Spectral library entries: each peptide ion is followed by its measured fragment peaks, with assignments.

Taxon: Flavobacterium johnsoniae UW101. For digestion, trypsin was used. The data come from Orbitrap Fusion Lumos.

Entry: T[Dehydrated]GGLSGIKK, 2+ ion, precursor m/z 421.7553
(790.46,474)  (773.01,380)  (759.47,997) [y8+]  (717.81,444)  (702.44,1089) [y7+]  (697.40,458)  (684.44,633) [y7-H2O+]  (645.43,1815) [y6+]  (568.31,978) [b7+]  (558.36,643)
(540.31,719) [a7+]  (538.29,451)  (532.34,2571) [y5+]  (514.33,886) [y5-H2O+]  (497.30,584)  (455.22,1658) [b6+]  (445.31,843) [y4+]  (437.21,662) [b6-H2O+]  (413.25,483)  (406.22,727)
(397.22,732)  (388.21,1366)  (379.70,798)  (343.23,840)  (337.64,428)  (331.68,448)  (311.17,743) [b4+]  (297.15,666)  (275.21,2066) [y2+]  (258.14,1090) [int GLS]
(257.20,891) [y2-H2O+]  (242.19,715) [int IK]  (240.13,892) [int GLS-H2O]  (227.78,328)  (216.10,1658)  (198.09,4714) [b3+]  (185.17,321)  (183.26,349)  (181.06,1131)  (180.08,612) [b3-H2O+]
(176.89,318)  (175.41,333)  (175.12,556)  (172.07,343)  (159.08,1323)  (155.19,326)  (154.06,845)  (153.06,600)  (152.08,555)  (148.69,281)
(148.07,313)  (147.11,3945) [y1+]  (143.12,1323)  (142.24,303)  (141.06,1194) [b2+]  (131.08,673)  (130.09,2741) [y1-NH3+]  (129.10,9999) [y1-H2O+]  (129.10,518)  (120.08,599)
(115.05,412) [int GG]  (113.07,630) [a2+]  (109.56,273)  (106.15,233)
Confidence in the match: very likely

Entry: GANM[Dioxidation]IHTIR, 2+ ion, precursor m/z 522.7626
(916.46,2700) [y7+]  (914.48,581)  (899.43,525) [y7-NH3+]  (819.37,603)  (816.47,332)  (812.40,323)  (802.42,3476) [y6+]  (774.42,460)  (757.32,406) [b7+]  (675.35,1193)
(656.28,909) [b6+]  (639.39,4179) [y5+]  (633.31,502)  (628.28,588) [a6+]  (611.26,649)  (576.29,1141)  (536.29,365)  (526.31,9999) [y4+]  (514.25,1434) [prec-NH3++]  (513.76,666) [prec-H2O++]
(509.28,407) [y4-NH3+]  (508.30,1144) [y4-H2O+]  (505.24,1164)  (502.19,458) [b5-NH3+]  (499.74,1918)  (494.76,643) [y8++ M+1]  (494.25,597) [y8++]  (491.23,586)  (485.74,354) [y8-NH3++]  (474.20,1224)
(464.22,450)  (458.73,4421) [y7++]  (458.27,8188)  (450.22,833) [y7-NH3++]  (449.73,386) [y7-H2O++]  (441.71,1193)  (441.24,421)  (431.25,606)  (431.16,328)  (406.71,764)
(406.14,3586) [b4+]  (401.71,922) [y6++]  (389.25,5331) [y3+]  (349.12,449) [int ANM[Dioxidation]]  (345.22,395)  (320.20,376) [y5++]  (298.15,316)  (288.20,1920) [y2+]  (278.08,2285) [int NM[Dioxidation]]  (270.11,749)
(263.66,738) [y4++]  (250.08,377) [int NM[Dioxidation]-CO]  (243.11,1360) [b3+]  (239.11,341) [int HT]  (224.10,332)  (200.14,975)  (181.06,323)  (178.22,322)  (175.12,3066) [y1+]  (147.11,400)
(129.10,1055)  (129.06,1112) [b2+]  (110.07,1293) [Imm-H]  (101.07,1625) [a2+]
Confidence in the match: very likely

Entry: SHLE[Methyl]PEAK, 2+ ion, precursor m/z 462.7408
(742.52,434)  (707.33,430) [b6+]  (700.38,3274) [y6+]  (620.30,713)  (587.30,1101) [y5+]  (569.29,1463) [y5-H2O+]  (555.27,629)  (481.24,2289) [b4+]  (467.08,405)  (444.24,5903) [y4+]
(436.22,384)  (422.20,934)  (419.22,1225) [y7++]  (376.20,471)  (347.19,415) [y3+]  (338.18,4560) [b3+]  (335.26,406)  (329.18,378) [y3-H2O+]  (320.17,791) [b3-H2O+]  (316.15,380)
(312.18,446)  (298.14,1350) [int PEA]  (293.12,662)  (257.15,611) [int LE[Methyl]]  (251.15,715) [int HL]  (242.64,366)  (231.12,442)  (229.15,377) [int LE[Methyl]-CO]  (227.10,1312) [int PE]  (225.10,9999) [b2+]
(223.15,391) [int HL-CO]  (218.15,4670) [y2+]  (211.11,642)  (210.90,356)  (208.70,347)  (208.07,1805)  (207.26,343)  (207.09,804) [b2-H2O+]  (203.56,321)  (201.12,447) [y2-NH3+]
(200.14,943) [y2-H2O+]  (197.10,1900) [a2+]  (195.09,925)  (180.08,398)  (174.19,307)  (171.12,289)  (169.85,329)  (167.09,948)  (166.06,516)  (164.08,562)
(159.03,282)  (153.81,284)  (152.08,674)  (147.11,2119) [y1+]  (136.09,374)  (130.09,1731) [y1-NH3+]  (129.10,2820) [y1-H2O+]  (110.07,1582) [Imm-H]  (109.01,250)  (98.69,215)
Confidence in the match: very likely